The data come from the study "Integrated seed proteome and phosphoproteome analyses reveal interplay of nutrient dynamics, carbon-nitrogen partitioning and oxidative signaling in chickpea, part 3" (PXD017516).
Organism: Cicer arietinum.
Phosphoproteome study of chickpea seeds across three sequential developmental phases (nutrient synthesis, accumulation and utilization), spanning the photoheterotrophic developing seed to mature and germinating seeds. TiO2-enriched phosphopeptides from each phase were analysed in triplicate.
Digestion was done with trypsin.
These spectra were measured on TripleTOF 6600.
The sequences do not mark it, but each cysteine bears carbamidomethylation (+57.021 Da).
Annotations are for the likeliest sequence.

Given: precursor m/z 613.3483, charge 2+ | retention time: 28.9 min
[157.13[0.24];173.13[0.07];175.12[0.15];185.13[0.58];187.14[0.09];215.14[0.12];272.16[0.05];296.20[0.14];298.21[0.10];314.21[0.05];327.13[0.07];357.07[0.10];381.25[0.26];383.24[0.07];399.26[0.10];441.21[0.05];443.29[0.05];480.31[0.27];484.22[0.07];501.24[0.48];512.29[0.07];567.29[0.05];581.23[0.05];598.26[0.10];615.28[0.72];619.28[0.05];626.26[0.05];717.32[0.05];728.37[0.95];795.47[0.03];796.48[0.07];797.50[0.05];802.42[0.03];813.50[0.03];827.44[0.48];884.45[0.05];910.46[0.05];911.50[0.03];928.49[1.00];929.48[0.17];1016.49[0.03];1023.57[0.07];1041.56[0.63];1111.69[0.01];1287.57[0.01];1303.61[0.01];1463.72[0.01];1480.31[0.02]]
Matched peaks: 175.12 (y1); 501.24 (y4); 615.28 (y5); 728.37 (y6); 827.44 (y7); 928.49 (y8); 1041.56 (y9); 185.13 (b2); 298.21 (b3); 399.26 (b4); 484.22 (y4-NH3); 598.26 (y5-NH3); 910.46 (y8-H2O); 1023.57 (y9-H2O); 512.29 (y9-H2O++); 381.25 (b4-H2O); 480.31 (b5-H2O); 157.13 (a2); 187.14 (internal-LT-CO); 215.14 (internal-LT)
Ranked matches:
1. AILTVLNPNDR: firm, 99%
Modifications: none
Chemical formula: C53H92N16O17
Calculated mass: 1224.6826 Da
Error: -0.5 ppm
Share of listed intensity explained: 81%
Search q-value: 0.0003
Residues the ladder does not order: A1-I2, P8-D10